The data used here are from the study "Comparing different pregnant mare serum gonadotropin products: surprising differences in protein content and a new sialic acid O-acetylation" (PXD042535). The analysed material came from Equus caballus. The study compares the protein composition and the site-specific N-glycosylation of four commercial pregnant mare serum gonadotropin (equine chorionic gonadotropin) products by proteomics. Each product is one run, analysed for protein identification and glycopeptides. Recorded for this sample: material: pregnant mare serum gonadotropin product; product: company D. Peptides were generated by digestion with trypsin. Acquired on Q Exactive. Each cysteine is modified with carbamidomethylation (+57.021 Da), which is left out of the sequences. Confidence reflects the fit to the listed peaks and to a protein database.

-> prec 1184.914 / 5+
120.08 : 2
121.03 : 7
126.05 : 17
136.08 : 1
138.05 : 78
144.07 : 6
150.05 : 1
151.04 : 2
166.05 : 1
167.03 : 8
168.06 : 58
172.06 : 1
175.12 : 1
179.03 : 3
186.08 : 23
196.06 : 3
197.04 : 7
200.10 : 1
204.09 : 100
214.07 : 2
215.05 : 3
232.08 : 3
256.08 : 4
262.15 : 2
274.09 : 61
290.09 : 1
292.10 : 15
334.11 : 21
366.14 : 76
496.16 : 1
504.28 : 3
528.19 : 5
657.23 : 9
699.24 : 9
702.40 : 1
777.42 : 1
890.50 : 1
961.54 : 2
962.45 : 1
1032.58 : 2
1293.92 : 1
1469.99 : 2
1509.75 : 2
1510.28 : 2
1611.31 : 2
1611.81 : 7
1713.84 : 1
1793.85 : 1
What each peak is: 175.12 y1 +R | 262.15 y2 +S | 504.28 y4 +EI | 777.42 b8 | 890.50 b9 +L | 961.54 b10 +A | 1032.58 b11 +A | 138.05 oxonium HexNAc fragment | 144.07 oxonium HexNAc fragment | 168.06 oxonium HexNAc-2H2O | 186.08 oxonium HexNAc-H2O | 204.09 oxonium HexNAc | 274.09 oxonium NeuAc-H2O | 292.10 oxonium NeuAc | 366.14 oxonium HexHexNAc | 528.19 oxonium Hex2HexNAc | 657.23 oxonium HexHexNAcNeuAc | 1611.31 Y1^2+ | 1793.85 Y3^2+ | 200.10 int. AQ | 120.08 immonium F | 136.08 immonium Y | 1611.81 Y1^2+ isotope
Best match: VVHAVEAALAAFNAQNN(+2902.03)GSYFQLVEISR
Match confidence: very likely, 90%
Other possibilities: -
Mods: an N-glycan of composition HexNAc6Hex5NeuAc3 on N17; Monoisotopic mass: 5919.5625 Da; Explained intensity: 81%; Backbone bonds with an ion: 7 of 27; From protein: Alpha-2-HS-glycoprotein (AHSG, A0A5F5Q0V8); Location: 159-186; Protein's organism: Equus caballus; Measured neutral mass: 5919.534 Da; Order taken from the database: V1-A8, F12-V24, E25-I26